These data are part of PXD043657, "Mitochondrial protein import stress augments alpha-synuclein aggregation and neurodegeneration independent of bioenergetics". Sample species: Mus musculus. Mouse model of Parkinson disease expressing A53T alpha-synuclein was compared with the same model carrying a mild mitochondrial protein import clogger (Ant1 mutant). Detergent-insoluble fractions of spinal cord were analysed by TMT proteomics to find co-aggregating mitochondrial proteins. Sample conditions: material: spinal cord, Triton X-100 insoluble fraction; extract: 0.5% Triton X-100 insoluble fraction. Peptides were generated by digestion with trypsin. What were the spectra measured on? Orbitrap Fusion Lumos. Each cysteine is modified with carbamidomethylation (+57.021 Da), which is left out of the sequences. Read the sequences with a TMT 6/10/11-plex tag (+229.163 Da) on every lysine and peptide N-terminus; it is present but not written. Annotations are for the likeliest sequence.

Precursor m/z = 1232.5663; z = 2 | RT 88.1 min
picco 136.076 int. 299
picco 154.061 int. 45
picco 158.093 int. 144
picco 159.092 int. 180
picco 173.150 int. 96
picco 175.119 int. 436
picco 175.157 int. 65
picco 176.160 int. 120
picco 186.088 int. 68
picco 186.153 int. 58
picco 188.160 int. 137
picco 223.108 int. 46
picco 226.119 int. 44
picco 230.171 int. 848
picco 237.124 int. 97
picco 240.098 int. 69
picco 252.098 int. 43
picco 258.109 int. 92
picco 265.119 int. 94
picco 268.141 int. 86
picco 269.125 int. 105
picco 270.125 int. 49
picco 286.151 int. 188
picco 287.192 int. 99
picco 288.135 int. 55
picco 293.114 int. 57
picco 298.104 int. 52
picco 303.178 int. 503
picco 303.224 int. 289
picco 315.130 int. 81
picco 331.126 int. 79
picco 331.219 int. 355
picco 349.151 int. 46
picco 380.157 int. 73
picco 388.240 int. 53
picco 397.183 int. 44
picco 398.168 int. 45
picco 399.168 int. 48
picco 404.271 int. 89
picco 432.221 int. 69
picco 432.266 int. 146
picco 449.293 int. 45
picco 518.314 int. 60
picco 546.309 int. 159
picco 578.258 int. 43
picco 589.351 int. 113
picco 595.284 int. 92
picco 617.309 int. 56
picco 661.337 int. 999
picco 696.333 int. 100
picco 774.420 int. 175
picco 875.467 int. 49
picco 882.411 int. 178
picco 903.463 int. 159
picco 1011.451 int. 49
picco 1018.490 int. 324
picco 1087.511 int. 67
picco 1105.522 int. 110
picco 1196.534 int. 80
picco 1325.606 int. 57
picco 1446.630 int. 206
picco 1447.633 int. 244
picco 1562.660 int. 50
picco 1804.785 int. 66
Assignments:
- Imm-Y, 136.076
- y_1-NH3, 158.093
- Imm-W, 159.092
- y_1, 175.119
- internal GQ, 186.088
- cleaved tag, 230.171
- internal TY-CO, 237.124
- internal QE-H2O, 240.098
- internal QE, 258.109
- internal TY, 265.119
- internal WT-H2O, 270.125
- y_2-NH3, 286.151
- internal WT, 288.135
- internal YE, 293.114
- y_2, 303.178
- a_1, 303.224
- internal GQE, 315.130
- internal TND, 331.126
- b_1, 331.219
- internal YGQ, 349.151
- a_2, 404.271
- y_3, 432.221
- b_2, 432.266
- a_3, 518.314
- b_3, 546.309
- y_4-NH3, 578.258
- y_4, 595.284
- b_4, 661.337
- y_5, 696.333
- b_5, 774.420
- a_6, 875.467
- y_6, 882.411
- b_6, 903.463
- y_7, 1011.451
- b_7, 1018.490
- b_8-H2O, 1087.511
- b_8, 1105.522
- y_9, 1196.534
- b_10, 1325.606
- y_11, 1446.630
- y_11 isotope, 1447.633
Possible identities: {"TTNDLEDSYGQEWTYEQR": "99%"}
Modified residues: only the fixed ones | Precursor mass error: +6.1 ppm | Explained intensity: 82% | Cleavages seen: 17 of 17 | Organism: Mus musculus | Residues the ladder does not order: none